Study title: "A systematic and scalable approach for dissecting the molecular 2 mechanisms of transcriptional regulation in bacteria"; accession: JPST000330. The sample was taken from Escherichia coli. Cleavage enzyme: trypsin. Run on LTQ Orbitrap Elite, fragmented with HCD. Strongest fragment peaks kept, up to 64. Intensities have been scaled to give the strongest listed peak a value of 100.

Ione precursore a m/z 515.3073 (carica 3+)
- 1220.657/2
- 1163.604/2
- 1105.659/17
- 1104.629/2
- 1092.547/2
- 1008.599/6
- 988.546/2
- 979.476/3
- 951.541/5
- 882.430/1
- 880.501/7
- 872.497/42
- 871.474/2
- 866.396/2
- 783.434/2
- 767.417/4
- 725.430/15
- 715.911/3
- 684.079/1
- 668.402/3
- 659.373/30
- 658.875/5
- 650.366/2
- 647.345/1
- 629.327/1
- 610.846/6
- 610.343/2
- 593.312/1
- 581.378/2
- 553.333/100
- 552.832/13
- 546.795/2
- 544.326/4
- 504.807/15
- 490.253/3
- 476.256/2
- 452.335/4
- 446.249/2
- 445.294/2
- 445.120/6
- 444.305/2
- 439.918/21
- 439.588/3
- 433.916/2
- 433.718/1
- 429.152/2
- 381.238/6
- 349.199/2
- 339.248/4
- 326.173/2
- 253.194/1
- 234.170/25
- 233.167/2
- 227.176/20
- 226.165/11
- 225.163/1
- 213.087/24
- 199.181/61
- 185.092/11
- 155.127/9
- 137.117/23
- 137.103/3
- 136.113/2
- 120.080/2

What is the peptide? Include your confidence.
ILPDPK(+8)FGSELLAK(+8) (99%)

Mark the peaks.
553.333 -> y10^2 | 199.181 -> a2 | 872.497 -> y8 | 659.373 -> y12^2 | 234.170 -> internal PK(+8) | 213.087 -> internal PD | 137.117 -> y1-H2O | 439.918 -> y12^3 | 227.176 -> b2 | 1105.659 -> y10 | 504.807 -> y9^2 | 725.430 -> y7 | 226.165 -> y2 | 185.092 -> internal PD-CO | 155.127 -> y1 | 1008.599 -> y9 | 610.846 -> y11^2 | 381.238 -> internal PK(+8)F | 544.326 -> y10-H2O^2 | 339.248 -> y3 | 452.335 -> y4 | 668.402 -> y6 | 715.911 -> y13^2 | 349.199 -> internal DPK(+8) | 446.249 -> internal PDPK(+8) | 650.366 -> y12-H2O^2 | 326.173 -> internal LPD | 546.795 -> b10^2 | 581.378 -> y5 | 120.080 -> imm. F | 593.312 -> internal PDPK(+8)F